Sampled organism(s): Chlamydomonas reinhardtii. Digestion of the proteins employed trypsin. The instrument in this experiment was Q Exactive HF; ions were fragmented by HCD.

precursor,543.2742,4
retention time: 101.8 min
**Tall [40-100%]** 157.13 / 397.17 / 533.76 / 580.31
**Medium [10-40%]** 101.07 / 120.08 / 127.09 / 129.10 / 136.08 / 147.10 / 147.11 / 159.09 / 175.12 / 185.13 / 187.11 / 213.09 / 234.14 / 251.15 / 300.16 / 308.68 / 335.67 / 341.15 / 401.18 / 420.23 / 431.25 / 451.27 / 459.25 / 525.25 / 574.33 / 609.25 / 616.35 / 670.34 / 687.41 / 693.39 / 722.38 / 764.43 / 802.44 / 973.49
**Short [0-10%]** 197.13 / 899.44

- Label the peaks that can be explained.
  101.07: imm Q, 136.08: imm Y, 175.12: y1+, 251.15: b2+, 335.67: b6++, 341.15: internal PDQ, 397.17: internal PPSD, 431.25: a4+, 451.27: y3+, 459.25: b4+, 525.25: b10-NH3++, 533.76: b10++, 580.31: y4+, 609.25: internal PPSDPD, 670.34: b6+, 693.39: y5+, 764.43: y6+

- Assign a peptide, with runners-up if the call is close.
  LHAHPNPPSDPDQALEYLR (0.99)

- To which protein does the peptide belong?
  Carbonic anhydrase (beta-CA2, Q39590), residues 71 to 89; number of other genes with the same peptide: 3.

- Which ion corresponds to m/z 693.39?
  m/z 693.39 is y5+: the last 5 residues (LEYLR), charge 1+.